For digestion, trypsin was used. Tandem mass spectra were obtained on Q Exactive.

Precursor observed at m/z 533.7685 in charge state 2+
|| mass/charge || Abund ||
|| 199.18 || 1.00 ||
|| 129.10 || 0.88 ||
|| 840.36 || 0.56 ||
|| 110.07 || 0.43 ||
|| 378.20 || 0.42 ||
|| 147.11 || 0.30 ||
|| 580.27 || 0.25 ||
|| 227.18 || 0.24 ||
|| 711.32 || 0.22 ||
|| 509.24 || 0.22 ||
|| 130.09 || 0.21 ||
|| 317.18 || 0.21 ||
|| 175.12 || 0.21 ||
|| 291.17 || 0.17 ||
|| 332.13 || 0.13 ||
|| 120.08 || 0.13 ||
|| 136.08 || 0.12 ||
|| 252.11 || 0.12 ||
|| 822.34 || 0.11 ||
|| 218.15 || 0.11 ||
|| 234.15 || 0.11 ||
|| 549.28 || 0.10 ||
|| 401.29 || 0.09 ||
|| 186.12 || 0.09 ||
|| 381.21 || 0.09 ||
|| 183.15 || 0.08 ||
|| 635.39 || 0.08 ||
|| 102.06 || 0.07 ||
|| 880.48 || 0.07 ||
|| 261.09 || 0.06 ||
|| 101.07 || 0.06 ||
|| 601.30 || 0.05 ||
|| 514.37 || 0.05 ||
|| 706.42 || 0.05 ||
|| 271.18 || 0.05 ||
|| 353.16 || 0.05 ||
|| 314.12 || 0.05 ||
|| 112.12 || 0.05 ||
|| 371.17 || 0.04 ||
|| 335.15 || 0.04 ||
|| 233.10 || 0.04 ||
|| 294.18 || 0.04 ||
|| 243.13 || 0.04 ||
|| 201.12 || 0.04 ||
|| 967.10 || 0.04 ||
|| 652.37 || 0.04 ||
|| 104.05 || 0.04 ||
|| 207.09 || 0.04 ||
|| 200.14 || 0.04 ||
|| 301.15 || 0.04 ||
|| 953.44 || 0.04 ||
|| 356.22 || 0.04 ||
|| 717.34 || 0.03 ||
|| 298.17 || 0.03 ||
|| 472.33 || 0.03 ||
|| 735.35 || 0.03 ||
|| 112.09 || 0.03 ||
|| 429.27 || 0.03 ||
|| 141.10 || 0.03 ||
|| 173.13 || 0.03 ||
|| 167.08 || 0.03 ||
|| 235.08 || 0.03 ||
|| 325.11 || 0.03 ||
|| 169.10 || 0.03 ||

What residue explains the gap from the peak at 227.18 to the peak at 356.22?
They sit 129.04 apart, and that matches glutamate (E) (residue mass 129.04).

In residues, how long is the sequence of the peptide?
10 residues long.

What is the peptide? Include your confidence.
LIEMAMSGSK
Match confidence: high, 99%

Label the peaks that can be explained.
147.11 is y1 | 234.15 is y2 | 291.17 is y3 | 378.20 is y4 | 509.24 is y5 | 580.27 is y6 | 711.32 is y7 | 840.36 is y8 | 953.44 is y9 | 227.18 is b2 | 356.22 is b3 | 129.10 is y1-H2O | 130.09 is y1-NH3 | 822.34 is y8-H2O | 199.18 is a2 | 233.10 is int EM-CO | 243.13 is int IE | 261.09 is int EM | 314.12 is int EMA-H2O | 332.13 is int EMA | 102.06 is imm E | 104.05 is imm M
Further peaks fit a co-eluting peptide: GKDLSLASFK (2+), giving 186.12 is b2 | 294.18 is y2 | 301.15 is b3 | 381.21 is y3 | 652.37 is y6 | 880.48 is y8